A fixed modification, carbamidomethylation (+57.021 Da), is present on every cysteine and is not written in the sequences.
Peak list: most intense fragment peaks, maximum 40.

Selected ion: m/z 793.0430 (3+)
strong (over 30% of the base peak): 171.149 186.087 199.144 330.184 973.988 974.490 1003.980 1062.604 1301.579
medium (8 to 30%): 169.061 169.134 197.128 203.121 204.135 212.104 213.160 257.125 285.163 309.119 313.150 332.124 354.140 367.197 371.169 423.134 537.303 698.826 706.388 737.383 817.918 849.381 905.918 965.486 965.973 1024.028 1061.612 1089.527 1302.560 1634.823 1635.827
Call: ANANPVITTGHPDFSEDMLYGK [90%]
Calculated monoisotopic mass: 2376.1056 Da
Precursor mass error: +0.7 ppm
Share of listed intensity explained: 31%
Bond coverage: 8 of 21
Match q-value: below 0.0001
Order taken from the database: A1-N2, P5-V6, T8-H11, P12-L19, G21-K22
Peak identities: 169.061 = b2-NH3+ | 186.087 = b2+ | 204.135 = y2+ | 257.125 = b3+ | 354.140 = b4-NH3+ | 367.197 = y3+ | 371.169 = b4+ | 849.381 = y15++ | 905.918 = y16++ | 1003.980 = y18++ | 1301.579 = y11+
Further peaks fit a co-eluting peptide: VVMVPNTPTEKDDVIAENYLK [z=3] - 199.144 = b2+ | 330.184 = b3+ | 537.303 = y4+ | 737.383 = y6+ | 1634.823 = y14+

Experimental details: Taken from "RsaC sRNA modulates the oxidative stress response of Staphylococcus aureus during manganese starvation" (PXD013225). The sample was taken from Staphylococcus aureus. Cytoplasmic protein extracts from cells grown 6 h, trypsin digestion, label-free spectral count nanoLC-MS/MS (TripleTOF 5600 or Q Exactive), in triplicate. Conditions of this sample: material: cytoplasmic proteins; method: label-free nanoLC-MS/MS. For digestion, trypsin was used.